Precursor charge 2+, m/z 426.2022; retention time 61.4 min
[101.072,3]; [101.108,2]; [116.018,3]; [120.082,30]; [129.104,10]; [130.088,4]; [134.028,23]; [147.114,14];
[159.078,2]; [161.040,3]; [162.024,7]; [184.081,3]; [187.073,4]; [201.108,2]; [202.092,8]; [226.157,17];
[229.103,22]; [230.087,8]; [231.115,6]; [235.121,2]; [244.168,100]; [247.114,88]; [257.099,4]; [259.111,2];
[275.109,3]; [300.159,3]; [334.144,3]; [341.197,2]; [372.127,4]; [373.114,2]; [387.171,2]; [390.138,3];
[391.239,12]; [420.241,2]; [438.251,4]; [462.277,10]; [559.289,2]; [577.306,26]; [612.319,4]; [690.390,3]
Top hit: C(+58.01)LDAFPK (firm)
Modified residues: carboxymethylation on C1
Monoisotopic mass: 850.3895 Da
Intensity explained: 81%
Bonds covered: 6 of 6
Protein match: Glutathione S-transferase class-mu 26 kDa isozyme (P08515)
Cleavage: one end was not made by the enzyme
Order not fixed by the main ion series: none
Interpreted peaks:
[101.072,3] <?>; [101.108,2] <imm(K)>; [116.018,3] <?>; [120.082,30] <imm(F)>; [129.104,10] <y1-H2O>; [130.088,4] <y1-NH3>; [134.028,23] <a1>; [147.114,14] <y1>;
[159.078,2] <int. DA-CO>; [161.040,3] <?>; [162.024,7] <?>; [184.081,3] <?>; [187.073,4] <int. DA>; [201.108,2] <?>; [202.092,8] <?>; [226.157,17] <y2-H2O>;
[229.103,22] <?>; [230.087,8] <?>; [231.115,6] <?>; [235.121,2] <?>; [244.168,100] <y2>; [247.114,88] <a2>; [257.099,4] <b2-H2O>; [259.111,2] <?>;
[275.109,3] <b2>; [300.159,3] <int. LDA>; [334.144,3] <int. DAF>; [341.197,2] <?>; [372.127,4] <b3-H2O>; [373.114,2] <?>; [387.171,2] <?>; [390.138,3] <b3>;
[391.239,12] <y3>; [420.241,2] <?>; [438.251,4] <?>; [462.277,10] <y4>; [559.289,2] <y5-H2O>; [577.306,26] <y5>; [612.319,4] <?>; [690.390,3] <y6>

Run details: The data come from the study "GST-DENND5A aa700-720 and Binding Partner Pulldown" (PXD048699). Species sampled: Rattus norvegicus. Affinity pull-down from embryonic rat brain lysate using a GST-fusion of a DENND5A fragment (amino acids 700-720) to identify its binding partners, such as MUPP1 and PALS1. The peptides result from digestion with trypsin. Instrument for these spectra: Orbitrap Fusion.